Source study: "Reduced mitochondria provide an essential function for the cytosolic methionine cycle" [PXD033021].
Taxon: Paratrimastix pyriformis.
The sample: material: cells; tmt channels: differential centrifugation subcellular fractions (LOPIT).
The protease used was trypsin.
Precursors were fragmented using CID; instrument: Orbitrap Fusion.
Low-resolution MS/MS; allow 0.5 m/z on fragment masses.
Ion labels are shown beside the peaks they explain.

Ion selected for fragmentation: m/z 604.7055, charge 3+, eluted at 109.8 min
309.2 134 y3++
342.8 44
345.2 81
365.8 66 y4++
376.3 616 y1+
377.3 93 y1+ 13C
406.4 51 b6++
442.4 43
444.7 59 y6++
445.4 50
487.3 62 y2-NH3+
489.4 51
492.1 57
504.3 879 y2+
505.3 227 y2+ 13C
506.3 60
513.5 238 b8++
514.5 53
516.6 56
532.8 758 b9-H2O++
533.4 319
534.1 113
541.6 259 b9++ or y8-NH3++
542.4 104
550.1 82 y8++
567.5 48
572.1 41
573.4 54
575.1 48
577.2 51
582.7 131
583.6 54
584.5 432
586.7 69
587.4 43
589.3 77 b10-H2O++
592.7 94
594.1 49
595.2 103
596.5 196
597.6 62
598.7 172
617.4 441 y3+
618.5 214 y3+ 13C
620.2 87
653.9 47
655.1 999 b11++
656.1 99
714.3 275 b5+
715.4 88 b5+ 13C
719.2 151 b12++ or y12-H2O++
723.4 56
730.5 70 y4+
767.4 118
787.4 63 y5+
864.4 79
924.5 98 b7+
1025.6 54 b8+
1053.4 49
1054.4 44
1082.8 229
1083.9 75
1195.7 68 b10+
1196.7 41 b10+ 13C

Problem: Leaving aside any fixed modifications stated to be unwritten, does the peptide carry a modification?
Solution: Yes, it bears a TMT 6/10/11-plex tag on the N-terminus and a TMT 6/10/11-plex tag on K13.

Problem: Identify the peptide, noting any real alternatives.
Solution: [+229.1629]-QVGAEPLTGIIQK[+229.1629]
Conf.: near certain